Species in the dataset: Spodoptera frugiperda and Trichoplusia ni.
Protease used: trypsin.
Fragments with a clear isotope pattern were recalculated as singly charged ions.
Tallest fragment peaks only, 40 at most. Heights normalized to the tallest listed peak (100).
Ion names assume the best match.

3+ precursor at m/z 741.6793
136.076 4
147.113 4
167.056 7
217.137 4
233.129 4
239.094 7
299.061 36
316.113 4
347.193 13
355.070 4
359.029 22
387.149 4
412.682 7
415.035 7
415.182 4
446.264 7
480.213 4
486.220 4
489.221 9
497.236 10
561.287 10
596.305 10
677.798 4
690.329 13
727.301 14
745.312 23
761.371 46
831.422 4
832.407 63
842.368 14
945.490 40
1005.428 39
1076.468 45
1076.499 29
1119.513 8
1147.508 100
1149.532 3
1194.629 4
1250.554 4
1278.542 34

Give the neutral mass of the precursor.
Neutral mass: 2222.016 Da; formula: (m/z − 1.00728) × 3.

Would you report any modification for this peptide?
Yes. To report: deamidation on Q16.

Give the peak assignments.
147.113  y1
347.193  y3
446.264  y4
561.287  y5
690.329  y6
761.371  y7
832.407  y8
945.490  y9
1076.499  y20 2+
745.312  b7
842.368  b8
1005.428  b9
1076.468  b10
1147.508  b11
1278.542  b12
727.301  b7-H2O
412.682  b8-H2O 2+
1119.513  a11
1250.554  a12
316.113  int(DEA)
387.149  int(AAQ[Deamidated]D)
415.182  int(AQ[Deamidated]DV)
136.076  Imm-Y

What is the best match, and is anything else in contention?
ADRDEASPYAAMLAAQ[Deamidated]DVAEK
Posterior probability: 0.99

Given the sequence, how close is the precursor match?
The expected m/z is 741.6793, making the error 0.0 ppm.

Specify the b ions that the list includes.
b7, b8, b9, b10, b11 and b12.

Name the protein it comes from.
Ribosomal protein S14 (LOC118268445, Q962R5, Spodoptera frugiperda), residues 64 to 84 (not unique: other genes encoding it, 1).